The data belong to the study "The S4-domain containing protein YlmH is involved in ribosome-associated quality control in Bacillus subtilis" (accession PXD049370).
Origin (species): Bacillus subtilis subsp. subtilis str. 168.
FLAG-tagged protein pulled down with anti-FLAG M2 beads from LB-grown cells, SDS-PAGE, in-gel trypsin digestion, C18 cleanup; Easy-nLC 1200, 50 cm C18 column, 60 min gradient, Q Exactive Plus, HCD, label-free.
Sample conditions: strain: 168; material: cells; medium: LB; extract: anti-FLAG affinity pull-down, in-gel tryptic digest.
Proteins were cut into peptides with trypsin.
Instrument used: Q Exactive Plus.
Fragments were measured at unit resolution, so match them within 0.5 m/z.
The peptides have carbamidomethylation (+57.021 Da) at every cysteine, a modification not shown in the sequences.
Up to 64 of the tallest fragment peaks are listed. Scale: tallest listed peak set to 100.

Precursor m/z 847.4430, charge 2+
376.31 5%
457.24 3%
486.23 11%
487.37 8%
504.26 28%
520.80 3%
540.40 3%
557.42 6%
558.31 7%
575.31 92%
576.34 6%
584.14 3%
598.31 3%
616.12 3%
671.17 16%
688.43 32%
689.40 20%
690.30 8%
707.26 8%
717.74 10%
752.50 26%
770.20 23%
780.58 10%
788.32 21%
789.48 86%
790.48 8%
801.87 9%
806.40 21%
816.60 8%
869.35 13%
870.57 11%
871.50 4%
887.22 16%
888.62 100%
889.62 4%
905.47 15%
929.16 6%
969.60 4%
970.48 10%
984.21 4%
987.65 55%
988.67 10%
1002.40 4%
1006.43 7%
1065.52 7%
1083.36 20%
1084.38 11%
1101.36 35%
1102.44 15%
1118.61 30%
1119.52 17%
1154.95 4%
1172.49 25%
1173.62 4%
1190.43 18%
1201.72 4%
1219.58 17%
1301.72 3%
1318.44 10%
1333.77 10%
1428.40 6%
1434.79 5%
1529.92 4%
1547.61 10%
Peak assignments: 376.31 y3, 457.24 b5-18, 486.23 y4-18, 504.26 y4, 557.42 y5-18, 575.31 y5, 688.43 y6, 707.26 b7, 752.50 y14-18^2+, 789.48 y7, 790.48 y7 isotope, 806.40 b8, 888.62 y8, 889.62 y8 isotope, 905.47 b9, 969.60 y9-18, 970.48 y9-17, 987.65 y9, 988.67 y9 isotope, 1006.43 b10, 1118.61 y10, 1201.72 y11-18, 1219.58 y11, 1301.72 b13-17, 1333.77 y12, 1434.79 y13
ID: TASTNTMVVTIAQQTK [99%]
PTMs: none; Chemical formula: C70H124N20O26S; Error: -0.1 ppm; Explained intensity: 60%; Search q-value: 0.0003; From protein: Methyl-accepting chemotaxis protein McpA (mcpA, P39214); Location: 158-173; Organism: Bacillus subtilis; Observed mass: 1692.871 Da